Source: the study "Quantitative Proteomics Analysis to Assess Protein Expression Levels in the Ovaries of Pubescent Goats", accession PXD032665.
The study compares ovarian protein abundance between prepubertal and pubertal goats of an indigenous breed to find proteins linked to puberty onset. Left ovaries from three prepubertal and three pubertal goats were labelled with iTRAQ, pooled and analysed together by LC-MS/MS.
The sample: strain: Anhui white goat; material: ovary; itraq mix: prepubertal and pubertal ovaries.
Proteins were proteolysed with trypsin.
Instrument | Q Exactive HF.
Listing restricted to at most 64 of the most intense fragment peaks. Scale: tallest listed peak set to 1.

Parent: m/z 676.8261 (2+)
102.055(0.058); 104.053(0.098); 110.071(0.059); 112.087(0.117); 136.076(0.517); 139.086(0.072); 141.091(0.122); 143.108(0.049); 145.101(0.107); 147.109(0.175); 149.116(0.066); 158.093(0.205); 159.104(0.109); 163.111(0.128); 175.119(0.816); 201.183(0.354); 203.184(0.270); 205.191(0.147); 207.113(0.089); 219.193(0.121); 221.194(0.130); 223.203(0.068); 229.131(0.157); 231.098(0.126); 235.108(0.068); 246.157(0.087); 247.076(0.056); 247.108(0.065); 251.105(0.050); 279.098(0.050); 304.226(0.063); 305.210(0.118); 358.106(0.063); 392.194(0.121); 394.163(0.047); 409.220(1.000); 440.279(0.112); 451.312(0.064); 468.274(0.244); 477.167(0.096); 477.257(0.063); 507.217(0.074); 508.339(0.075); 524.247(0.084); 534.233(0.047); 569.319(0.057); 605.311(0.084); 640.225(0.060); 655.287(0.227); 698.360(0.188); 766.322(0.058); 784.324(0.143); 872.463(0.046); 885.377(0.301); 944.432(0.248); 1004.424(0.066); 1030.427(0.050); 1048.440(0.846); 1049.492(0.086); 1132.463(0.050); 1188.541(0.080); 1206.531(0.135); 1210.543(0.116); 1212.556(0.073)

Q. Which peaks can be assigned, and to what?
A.
y3: 409.220
y1: 175.119
imm Y: 136.076
y7: 885.377
b5: 944.432
b1: 468.274
y5: 655.287
y1-NH3: 158.093
b3: 698.360
y2-NH3: 229.131
y6: 784.324
internal-TE: 231.098
y3-NH3: 392.194
imm R-NH3: 112.087
a1: 440.279
imm M: 104.053
internal-TEMD: 477.167
internal-YA-CO: 207.113
y2: 246.157
y4: 524.247
y4-NH3: 507.217
internal-YA: 235.108
imm E: 102.055
y6-H2O: 766.322
b2: 569.319
internal-MD: 247.076
internal-DY: 279.098
internal-DY-CO: 251.105

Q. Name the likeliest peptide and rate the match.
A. [iTRAQ8plex]-YTEMDYAR, near certain, 99%